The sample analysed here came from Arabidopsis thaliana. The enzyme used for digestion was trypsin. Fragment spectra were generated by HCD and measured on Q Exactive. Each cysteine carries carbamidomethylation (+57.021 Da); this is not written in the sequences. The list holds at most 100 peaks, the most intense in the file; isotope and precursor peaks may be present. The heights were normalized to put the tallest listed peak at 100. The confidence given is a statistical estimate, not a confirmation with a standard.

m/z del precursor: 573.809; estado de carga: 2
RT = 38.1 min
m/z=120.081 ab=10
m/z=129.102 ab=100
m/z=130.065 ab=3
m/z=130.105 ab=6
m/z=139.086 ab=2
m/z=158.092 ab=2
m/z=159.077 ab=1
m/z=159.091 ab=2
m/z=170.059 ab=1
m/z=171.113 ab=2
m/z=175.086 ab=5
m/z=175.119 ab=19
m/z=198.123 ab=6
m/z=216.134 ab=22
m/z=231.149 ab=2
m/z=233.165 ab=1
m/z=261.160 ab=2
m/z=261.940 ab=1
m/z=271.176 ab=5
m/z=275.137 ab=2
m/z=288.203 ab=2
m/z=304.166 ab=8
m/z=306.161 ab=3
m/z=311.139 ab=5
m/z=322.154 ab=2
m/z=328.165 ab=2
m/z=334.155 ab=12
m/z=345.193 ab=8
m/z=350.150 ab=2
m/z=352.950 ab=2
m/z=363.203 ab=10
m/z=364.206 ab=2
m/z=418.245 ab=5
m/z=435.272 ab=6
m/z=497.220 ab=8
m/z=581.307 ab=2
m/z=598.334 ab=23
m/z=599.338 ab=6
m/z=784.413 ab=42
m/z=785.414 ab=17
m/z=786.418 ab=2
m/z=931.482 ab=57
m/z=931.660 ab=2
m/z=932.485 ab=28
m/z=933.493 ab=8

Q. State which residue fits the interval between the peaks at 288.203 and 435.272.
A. The gap comes to 147.069. The residue that fits is phenylalanine (F), residue mass 147.068.

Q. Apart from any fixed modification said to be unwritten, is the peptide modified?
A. No, nothing to report.

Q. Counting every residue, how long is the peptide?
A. Number of residues: 8.

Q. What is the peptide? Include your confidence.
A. SKFWYFLR [0.99]

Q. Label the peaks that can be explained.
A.
| m/z | ion |
|---|---|
| 175.119 | y1 |
| 288.203 | y2 |
| 435.272 | y3 |
| 598.334 | y4 |
| 784.413 | y5 |
| 931.482 | y6 |
| 216.134 | b2 |
| 363.203 | b3 |
| 158.092 | y1-17 |
| 271.176 | y2-17 |
| 418.245 | y3-17 |
| 581.307 | y4-17 |
| 198.123 | b2-18 |
| 345.193 | b3-18 |
| 233.165 | internal FL-28 |
| 261.160 | internal FL |
| 306.161 | internal FW-28 |
| 311.139 | internal YF |
| 322.154 | internal WY-28 |
| 334.155 | internal FW |
| 350.150 | internal WY |
| 497.220 | internal FWY |
| 120.081 | F immonium |
| 159.091 | W immonium |
| 364.206 | b3 isotope |
| 599.338 | y4 isotope |
| 785.414 | y5 isotope |
| 786.418 | y5 2nd isotope |
| 932.485 | y6 isotope |
| 933.493 | y6 2nd isotope |

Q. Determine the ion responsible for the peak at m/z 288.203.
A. Ion: y2. m/z: 288.203. Corresponds to the last 2 residues (LR), charge 1+.